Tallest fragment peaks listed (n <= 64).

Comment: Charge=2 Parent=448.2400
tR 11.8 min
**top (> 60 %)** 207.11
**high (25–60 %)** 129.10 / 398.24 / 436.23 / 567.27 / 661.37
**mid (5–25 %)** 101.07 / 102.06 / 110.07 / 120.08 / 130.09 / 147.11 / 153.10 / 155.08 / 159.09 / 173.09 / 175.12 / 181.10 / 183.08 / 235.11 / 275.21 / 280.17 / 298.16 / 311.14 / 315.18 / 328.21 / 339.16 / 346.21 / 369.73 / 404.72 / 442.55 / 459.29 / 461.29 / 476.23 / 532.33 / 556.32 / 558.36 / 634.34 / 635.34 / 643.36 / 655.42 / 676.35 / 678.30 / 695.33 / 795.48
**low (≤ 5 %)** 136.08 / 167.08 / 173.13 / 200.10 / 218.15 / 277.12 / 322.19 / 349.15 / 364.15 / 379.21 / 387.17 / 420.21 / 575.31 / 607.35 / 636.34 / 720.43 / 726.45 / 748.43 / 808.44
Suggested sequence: SFEAWKK
Certainty: firm, 99%
PTMs: none; Chemical formula: C43H62N10O11; Monoisotopic mass: 894.4600 Da; Bonds covered: 6 of 6; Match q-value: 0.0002; Protein: ATP-dependent helicase/nuclease subunit A (addA, A0A8S0XXK1); Location: 313-319; Neutral mass: 894.465 Da; Order taken from the database: none
Annotated peaks: 102.06 is imm. E; 120.08 is imm. F; 129.10 is y1-H2O; 130.09 is y1-NH3; 147.11 is y1; 159.09 is imm. W; 207.11 is a2; 235.11 is b2; 275.21 is y2; 277.12 is FE internal; 315.18 is WK internal; 322.19 is y5-H2O^2; 364.15 is b3; 387.17 is EAW internal; 404.72 is y6^2; 461.29 is y3; 532.33 is y4; 643.36 is y5-H2O; 661.37 is y5; 808.44 is y6
Likely co-fragmented peptide: EAQMGGFR, charge 2, m/z 448.21; its peaks: 175.12 is y1; 379.21 is y3; 436.23 is y4; 567.27 is y5; 695.33 is y6

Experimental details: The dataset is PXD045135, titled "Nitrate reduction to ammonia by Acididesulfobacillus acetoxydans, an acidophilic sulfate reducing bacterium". Species of origin: Acididesulfobacillus acetoxydans. Peptides were generated by digestion with trypsin. Spectra were acquired by HCD fragmentation; the instrument was Orbitrap Exploris 480.